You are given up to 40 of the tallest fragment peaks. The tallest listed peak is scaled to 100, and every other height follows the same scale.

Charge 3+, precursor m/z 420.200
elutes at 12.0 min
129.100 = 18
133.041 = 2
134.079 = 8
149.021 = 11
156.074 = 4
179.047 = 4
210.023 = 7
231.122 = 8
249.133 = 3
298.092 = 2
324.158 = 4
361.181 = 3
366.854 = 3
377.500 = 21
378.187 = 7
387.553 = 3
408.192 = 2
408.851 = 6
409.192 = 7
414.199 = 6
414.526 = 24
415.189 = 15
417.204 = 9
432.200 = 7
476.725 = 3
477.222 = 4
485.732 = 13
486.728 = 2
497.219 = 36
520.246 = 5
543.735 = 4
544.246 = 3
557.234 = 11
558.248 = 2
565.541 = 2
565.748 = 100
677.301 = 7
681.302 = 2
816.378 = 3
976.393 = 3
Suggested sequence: KHC(+57.02)RGSTPRC(+57.02)
Assignment confidence: 99%
Monoisotopic mass: 1257.5819 Da | Intensity explained: 61% | Species: Homo sapiens | Observed mass: 1257.578 Da | Order not shown by the fragments: G5-T7, P8-R9
Annotation:
| m/z | ion |
|---|---|
| 133.041 | immonium C(cam) |
| 179.047 | y_1 |
| 249.133 | b_2-NH3 |
| 377.500 | y_9+++ |
| 414.199 | b_7++ |
| 414.526 | parent-NH3+++ |
| 417.204 | y_7++ |
| 432.200 | y_3 |
| 497.219 | y_8++ |
| 557.234 | y_9-NH3++ |
| 565.748 | y_9++ |
| 677.301 | y_6 |
| 816.378 | y_7-NH3 |

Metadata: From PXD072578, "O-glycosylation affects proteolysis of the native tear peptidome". organism=Homo sapiens. Endogenous (native) tear fluid peptides were profiled to characterise circulating O-glycopeptides and how O-glycan proximity affects proteolytic cleavage. Tear fluid from two individual donors and one pooled sample was analysed label-free without enzymatic digestion. The sample: material: tear fluid; extract: endogenous peptides (10 kDa filtrate). Which protease was used? None; the peptides were measured undigested. These are HCD spectra acquired on Orbitrap Eclipse.